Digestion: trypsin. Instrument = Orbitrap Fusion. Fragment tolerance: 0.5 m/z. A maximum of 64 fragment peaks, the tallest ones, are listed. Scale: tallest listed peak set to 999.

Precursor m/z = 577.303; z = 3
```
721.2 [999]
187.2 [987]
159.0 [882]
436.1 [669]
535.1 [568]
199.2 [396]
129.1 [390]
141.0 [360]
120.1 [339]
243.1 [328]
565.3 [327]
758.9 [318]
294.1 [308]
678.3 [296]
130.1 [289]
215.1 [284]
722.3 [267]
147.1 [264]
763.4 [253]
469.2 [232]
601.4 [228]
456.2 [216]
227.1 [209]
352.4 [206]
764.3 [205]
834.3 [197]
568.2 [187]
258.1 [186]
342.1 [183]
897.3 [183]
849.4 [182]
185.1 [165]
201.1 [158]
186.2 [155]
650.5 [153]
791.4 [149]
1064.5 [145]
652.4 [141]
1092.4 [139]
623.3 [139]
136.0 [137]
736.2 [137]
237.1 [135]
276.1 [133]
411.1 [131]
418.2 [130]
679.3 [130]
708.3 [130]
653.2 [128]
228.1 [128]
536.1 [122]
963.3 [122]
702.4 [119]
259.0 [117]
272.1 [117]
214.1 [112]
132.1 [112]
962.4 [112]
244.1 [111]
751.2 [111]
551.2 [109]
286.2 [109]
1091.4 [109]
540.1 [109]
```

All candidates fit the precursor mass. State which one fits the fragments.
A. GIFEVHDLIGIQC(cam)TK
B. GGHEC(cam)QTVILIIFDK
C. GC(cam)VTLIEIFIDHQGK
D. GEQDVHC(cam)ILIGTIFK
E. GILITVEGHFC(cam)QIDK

The answer is GEQDVHC(cam)ILIGTIFK, option D.

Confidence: 99%
Fragment ions: 147.1 is y1+ | 294.1 is y2+ | 565.3 is y5+ | 678.3 is y6+ | 791.4 is y7+ | 1064.5 is y9+ | 601.4 is y10++ | 708.3 is y12++ | 187.2 is b2+ | 129.1 is y1-H2O+ | 276.1 is y2-H2O+ | 159.0 is a2+ | 120.1 is immonium F | 679.3 is y6+ M+1